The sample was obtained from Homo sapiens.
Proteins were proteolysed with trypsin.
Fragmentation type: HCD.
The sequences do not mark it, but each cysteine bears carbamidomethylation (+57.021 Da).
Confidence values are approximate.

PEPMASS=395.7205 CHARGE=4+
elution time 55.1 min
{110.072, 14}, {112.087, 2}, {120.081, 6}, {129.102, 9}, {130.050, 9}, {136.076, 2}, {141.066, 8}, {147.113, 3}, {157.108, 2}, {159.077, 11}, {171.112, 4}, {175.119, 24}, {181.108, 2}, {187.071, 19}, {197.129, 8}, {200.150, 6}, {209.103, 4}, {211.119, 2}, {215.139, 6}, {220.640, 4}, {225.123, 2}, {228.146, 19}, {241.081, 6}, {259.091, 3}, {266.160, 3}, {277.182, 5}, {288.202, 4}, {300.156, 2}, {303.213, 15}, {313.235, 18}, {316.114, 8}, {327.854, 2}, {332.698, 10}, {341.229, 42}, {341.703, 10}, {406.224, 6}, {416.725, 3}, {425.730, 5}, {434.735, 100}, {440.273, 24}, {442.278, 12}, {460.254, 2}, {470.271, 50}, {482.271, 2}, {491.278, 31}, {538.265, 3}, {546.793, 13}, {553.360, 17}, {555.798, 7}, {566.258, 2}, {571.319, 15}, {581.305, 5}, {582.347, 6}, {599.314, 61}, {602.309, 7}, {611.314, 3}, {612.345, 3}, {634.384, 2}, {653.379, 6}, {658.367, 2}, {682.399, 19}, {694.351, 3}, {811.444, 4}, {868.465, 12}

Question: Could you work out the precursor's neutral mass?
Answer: The calculation (m/z − 1.00728) × 4 returns 1578.853 Da.

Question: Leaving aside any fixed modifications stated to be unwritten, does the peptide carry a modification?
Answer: No modification to report.

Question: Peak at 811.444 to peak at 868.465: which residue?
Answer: Gap: 57.021 | Match: glycine (G) | Residue mass: 57.021

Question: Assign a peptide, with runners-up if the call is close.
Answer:
#1 RALEELGEELHKR, probability 99%

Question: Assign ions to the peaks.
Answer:
110.072: imm H
112.087: imm R-17
157.108: y1-18
159.077: internal GE-28
171.112: internal LG
175.119: y1
187.071: internal GE
200.150: a2
211.119: b2-17
220.640: y3(2+)
228.146: b2
241.081: internal EE-18
259.091: internal EE
266.160: internal HK
277.182: y4(2+)
300.156: internal ELG
303.213: y2
313.235: a3
316.114: internal GEE
327.854: y8(3+)
332.698: y5-18(2+)
341.229: b3
341.703: y5(2+)
406.224: y6(2+)
425.730: y7-18(2+)
434.735: y7(2+)
440.273: y3
442.278: a4
470.271: b4
482.271: y8-18(2+)
491.278: y8(2+)
546.793: y9-18(2+)
553.360: y4
555.798: y9(2+)
571.319: a5
581.305: b5-18
599.314: b5
611.314: y10-18(2+)
682.399: y5
811.444: y6
868.465: y7

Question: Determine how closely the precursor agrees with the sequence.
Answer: Calc. m/z 395.7192, error +3.2 ppm.

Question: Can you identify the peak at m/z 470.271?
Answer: Peak at m/z 470.271, assigned b4: the first 4 residues (RALE), charge 1+.

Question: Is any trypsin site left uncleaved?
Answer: 2, on the C-terminal side of R1 and K12.